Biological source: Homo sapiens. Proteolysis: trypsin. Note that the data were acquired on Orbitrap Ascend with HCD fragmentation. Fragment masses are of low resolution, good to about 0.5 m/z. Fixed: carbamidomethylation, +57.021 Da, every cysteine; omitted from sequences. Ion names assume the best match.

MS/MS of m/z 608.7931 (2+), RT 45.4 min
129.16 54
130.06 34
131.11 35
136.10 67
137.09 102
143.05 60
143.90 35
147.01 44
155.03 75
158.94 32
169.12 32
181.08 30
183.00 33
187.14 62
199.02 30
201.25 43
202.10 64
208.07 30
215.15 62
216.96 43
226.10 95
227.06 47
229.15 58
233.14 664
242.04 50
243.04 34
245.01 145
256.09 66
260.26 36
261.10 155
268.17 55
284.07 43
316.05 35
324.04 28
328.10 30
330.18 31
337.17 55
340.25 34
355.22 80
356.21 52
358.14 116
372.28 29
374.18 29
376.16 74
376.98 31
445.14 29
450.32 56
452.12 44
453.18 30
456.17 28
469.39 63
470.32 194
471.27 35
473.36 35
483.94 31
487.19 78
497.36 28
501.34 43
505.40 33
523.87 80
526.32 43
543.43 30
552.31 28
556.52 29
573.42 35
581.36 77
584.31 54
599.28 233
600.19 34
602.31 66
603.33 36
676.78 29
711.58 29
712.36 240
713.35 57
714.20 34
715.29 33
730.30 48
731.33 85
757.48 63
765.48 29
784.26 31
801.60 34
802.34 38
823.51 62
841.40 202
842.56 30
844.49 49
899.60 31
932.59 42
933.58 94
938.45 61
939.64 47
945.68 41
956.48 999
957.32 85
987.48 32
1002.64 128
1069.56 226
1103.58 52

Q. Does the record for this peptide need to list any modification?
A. Yes. On the peptide: a heavy SILAC label on K10.

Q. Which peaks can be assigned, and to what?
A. {"226.10": "y2 +AK[Label:13C(6)15N(2)]", "355.22": "y3 +E", "470.32": "y4 +D", "599.28": "y5 +E", "712.36": "y6 +L", "841.40": "y7 +E", "956.48": "y8 +D", "1069.56": "y9 +L", "261.10": "b2 +FL", "376.16": "b3 +D", "137.09": "y1-H2O", "337.17": "y3-H2O", "581.36": "y5-H2O", "938.45": "y8-H2O", "358.14": "b3-H2O", "487.19": "b4-H2O", "233.14": "a2", "471.27": "y4 iso1", "600.19": "y5 iso1", "713.35": "y6 iso1", "842.56": "y7 iso1", "939.64": "y8-H2O iso1", "957.32": "y8 iso1"}

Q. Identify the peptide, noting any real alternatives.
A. FLDELEDEAK[Label:13C(6)15N(2)], near certain

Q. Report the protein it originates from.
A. Cytochrome c oxidase assembly factor 3 homolog, mitochondrial (COA3, Q9Y2R0), residues 84 to 93.

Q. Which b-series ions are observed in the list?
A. b2 and b3.

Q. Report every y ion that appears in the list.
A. y2, y3, y4, y5, y6, y7, y8 and y9.